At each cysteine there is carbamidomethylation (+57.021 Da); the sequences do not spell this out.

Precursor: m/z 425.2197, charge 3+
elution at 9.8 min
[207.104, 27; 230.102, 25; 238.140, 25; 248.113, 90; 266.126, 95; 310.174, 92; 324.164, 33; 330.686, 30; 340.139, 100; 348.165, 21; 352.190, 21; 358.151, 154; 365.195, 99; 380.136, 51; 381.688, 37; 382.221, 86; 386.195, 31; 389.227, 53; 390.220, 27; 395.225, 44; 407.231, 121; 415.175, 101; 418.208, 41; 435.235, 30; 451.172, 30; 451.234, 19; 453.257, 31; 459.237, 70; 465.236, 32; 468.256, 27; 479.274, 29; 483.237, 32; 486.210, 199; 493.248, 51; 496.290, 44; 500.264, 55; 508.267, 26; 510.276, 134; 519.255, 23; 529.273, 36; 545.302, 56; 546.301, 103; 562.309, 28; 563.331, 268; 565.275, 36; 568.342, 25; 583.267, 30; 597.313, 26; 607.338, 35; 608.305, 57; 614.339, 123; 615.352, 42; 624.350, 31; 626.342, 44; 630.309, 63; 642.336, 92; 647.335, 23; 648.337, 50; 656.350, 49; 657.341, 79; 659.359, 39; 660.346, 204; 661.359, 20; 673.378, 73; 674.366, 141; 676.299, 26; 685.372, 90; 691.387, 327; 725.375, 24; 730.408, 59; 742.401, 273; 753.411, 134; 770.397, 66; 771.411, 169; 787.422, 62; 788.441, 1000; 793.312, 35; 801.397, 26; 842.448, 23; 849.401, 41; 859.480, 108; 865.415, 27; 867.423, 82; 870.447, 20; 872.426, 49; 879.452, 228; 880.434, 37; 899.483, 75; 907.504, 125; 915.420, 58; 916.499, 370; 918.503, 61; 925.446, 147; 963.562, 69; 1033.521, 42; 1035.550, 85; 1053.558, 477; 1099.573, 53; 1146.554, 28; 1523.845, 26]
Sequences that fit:
#1 GYHGAPQRPYK: high, 98%
Modified residues: none; Formula: C58H84N18O15; Calculated monoisotopic mass: 1272.6364 Da; Precursor error: +0.7 ppm; Share of listed intensity explained: 50%; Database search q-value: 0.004; Source protein: Uncharacterized protein (SAMN05444388_11023, A0A1M5SJM9); Position in protein: 115-125; Species: Flavobacterium johnsoniae; Measured neutral mass: 1272.637 Da
Identified fragments:
266.126	internal HGA
310.174	y2
340.139	b3-18
358.151	b3
382.221	internal PQR
407.231	y3
415.175	b4
453.257	internal APQR
479.274	internal PQRP
486.210	b5
546.301	y4-17
563.331	y4
583.267	b6
642.336	internal PQRPY
674.366	y5-17
691.387	y5
771.411	y6-17
788.441	y6
842.448	y7-17
859.480	y7
867.423	b8
899.483	y8-17
916.499	y8
1053.558	y9

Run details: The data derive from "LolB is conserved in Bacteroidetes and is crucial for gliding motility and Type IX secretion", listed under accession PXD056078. The sample was prepared from Flavobacterium johnsoniae. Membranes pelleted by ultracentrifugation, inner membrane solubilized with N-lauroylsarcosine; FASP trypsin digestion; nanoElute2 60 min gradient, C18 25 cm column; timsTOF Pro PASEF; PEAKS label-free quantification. Enzyme: trypsin. Spectra from timsTOF Pro.